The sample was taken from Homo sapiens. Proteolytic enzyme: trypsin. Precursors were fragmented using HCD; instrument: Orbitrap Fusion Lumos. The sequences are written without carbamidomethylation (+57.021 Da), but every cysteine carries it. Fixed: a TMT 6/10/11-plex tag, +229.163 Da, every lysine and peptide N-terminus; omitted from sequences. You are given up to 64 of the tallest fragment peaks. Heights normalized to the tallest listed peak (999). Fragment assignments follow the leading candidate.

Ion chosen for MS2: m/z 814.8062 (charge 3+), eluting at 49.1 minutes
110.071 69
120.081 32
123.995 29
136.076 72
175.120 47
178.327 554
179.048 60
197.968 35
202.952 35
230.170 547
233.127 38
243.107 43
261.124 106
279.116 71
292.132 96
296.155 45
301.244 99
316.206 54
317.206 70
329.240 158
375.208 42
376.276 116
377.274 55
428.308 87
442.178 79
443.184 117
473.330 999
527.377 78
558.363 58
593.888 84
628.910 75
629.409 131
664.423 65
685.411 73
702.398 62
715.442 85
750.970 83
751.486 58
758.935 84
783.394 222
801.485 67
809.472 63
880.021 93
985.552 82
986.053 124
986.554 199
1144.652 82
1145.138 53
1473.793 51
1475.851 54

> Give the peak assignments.
y1 +K 376.276 | y2 +P 473.330 | y4 +PD 685.411 | b1 +V 329.240 | b2 +V 428.308 | b3 +V 527.377 | b8(2+) 628.910 | b9(2+) +A 664.423 | b15(2+) 985.552 | a1 301.244 | intact tag 230.170 | b15(2+) iso1 986.053 | b15(2+) iso2 986.554

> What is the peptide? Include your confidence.
VVVTEKAAATAEEPDPK (confidence 0.99)

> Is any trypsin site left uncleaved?
Number missed: 1, directly after K6.

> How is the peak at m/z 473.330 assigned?
m/z 473.330: y2, the last 2 residues (PK), charge 1+.

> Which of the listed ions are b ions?
b1, b2, b3, b8, b9 and b15.

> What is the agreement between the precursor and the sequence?
m/z calculated: 814.8068. Resulting error: -0.7 ppm.